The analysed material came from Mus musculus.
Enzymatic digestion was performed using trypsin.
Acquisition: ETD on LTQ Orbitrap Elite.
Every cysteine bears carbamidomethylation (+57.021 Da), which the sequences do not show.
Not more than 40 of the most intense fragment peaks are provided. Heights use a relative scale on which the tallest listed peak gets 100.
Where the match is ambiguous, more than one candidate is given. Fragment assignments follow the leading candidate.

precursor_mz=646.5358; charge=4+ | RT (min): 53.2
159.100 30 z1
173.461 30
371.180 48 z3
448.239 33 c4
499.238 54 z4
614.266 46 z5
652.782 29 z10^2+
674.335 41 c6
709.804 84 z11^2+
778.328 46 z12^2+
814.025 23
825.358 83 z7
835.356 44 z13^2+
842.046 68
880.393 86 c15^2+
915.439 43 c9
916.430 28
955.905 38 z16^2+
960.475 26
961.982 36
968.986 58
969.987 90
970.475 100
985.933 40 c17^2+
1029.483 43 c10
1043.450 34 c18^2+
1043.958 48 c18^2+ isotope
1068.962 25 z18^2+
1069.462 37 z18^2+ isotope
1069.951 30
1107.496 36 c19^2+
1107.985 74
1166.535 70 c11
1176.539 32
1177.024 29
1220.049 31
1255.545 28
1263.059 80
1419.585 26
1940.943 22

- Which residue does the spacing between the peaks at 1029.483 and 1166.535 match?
  The gap equals 137.052 and corresponds to histidine (H), which has a residue mass of 137.059.

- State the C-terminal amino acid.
  Arginine, i.e. R.

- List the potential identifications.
  ESLTEPSPGNHNYCRNPDQDPR
Probability correct: 0.99
Other contenders: none close

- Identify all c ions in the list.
  c4, c6, c9, c10, c11, c15, c17, c18 and c19.

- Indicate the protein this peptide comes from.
  Phosphoinositide-3-kinase-interacting protein 1 (Pik3ip1, Q7TMJ8), residues 57 to 78.

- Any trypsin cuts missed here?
  The count is 1, after R15.